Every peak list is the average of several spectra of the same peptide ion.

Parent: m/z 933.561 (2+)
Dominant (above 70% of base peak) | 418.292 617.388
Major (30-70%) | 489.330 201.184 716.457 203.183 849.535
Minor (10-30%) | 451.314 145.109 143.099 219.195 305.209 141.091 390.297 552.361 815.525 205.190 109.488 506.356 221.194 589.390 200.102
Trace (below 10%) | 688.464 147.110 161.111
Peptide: (itraq8)-LAQVVSDPSLTK(itraq8) - very high, 99%
Mods: an iTRAQ 8-plex tag on the N-terminus and an iTRAQ 8-plex tag on K12
Explained intensity: 65%
Source protein: Protochlorophyllide reductase B, chloroplastic (PORB, P21218)
Protein positions: 348-359
Taxon: Arabidopsis thaliana
Order not shown by the fragments: S6-D7, P8-L10
Fragment annotation: int. AQ 200.102 | intact tag 305.209 | a1 390.297 | b1 418.292 | y1 451.314 | b2 489.330 | y2 552.361 | a3 589.390 | b3 617.388 | a4 688.464 | b4 716.457 | b5 815.525 | y5 849.535

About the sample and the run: organism=Arabidopsis thaliana. Peptides were fragmented with HCD.